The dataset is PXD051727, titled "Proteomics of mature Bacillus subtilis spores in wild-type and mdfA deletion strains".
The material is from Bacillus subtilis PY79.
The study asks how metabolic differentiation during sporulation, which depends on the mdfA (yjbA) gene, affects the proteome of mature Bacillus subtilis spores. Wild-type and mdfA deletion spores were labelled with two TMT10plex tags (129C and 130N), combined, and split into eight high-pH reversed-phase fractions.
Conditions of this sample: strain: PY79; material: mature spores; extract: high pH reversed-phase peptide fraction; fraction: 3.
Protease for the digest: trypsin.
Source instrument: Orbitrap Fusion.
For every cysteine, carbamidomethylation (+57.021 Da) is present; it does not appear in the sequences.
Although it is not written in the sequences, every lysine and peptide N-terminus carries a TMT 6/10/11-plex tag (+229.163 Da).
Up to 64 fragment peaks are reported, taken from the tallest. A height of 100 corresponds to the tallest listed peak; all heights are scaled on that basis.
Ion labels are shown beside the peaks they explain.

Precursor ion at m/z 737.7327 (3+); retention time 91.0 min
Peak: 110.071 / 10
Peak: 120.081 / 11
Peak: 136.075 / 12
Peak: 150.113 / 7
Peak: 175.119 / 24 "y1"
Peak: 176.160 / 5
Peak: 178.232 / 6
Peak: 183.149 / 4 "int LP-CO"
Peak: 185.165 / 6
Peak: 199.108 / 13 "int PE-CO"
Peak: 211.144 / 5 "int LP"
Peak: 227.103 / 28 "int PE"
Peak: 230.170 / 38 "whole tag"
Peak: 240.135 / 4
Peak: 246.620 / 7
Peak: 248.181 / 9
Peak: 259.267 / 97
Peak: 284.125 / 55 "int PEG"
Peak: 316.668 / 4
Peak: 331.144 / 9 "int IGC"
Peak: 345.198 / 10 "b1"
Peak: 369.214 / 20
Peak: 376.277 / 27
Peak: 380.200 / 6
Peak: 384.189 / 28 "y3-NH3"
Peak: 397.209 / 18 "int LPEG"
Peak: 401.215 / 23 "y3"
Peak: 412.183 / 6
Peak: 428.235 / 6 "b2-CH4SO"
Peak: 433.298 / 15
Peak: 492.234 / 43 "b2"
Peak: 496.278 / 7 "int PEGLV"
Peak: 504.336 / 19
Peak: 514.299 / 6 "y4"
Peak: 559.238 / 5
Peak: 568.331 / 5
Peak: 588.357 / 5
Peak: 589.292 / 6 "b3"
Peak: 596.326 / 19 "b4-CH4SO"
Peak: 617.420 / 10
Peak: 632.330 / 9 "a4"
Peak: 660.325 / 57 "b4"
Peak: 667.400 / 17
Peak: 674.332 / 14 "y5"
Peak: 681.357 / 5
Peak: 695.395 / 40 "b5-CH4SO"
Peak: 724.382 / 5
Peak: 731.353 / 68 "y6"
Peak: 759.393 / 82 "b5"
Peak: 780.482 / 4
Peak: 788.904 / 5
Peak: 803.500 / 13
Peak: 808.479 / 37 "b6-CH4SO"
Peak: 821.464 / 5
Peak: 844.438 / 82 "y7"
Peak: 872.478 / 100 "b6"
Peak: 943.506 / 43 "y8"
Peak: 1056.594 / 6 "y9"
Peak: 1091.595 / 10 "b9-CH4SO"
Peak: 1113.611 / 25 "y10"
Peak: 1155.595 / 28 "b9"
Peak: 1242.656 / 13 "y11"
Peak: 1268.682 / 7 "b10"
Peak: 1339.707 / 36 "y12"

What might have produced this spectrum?
DM[+15.9949]PAVLPEGLVIGCIPER
Assignment confidence: probable

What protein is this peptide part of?
Porphobilinogen deaminase (hemC, P16616), residues 83 to 100.

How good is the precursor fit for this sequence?
theoretical_mz=737.7287; error=+5.5 ppm.

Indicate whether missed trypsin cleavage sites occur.
No missed cleavages.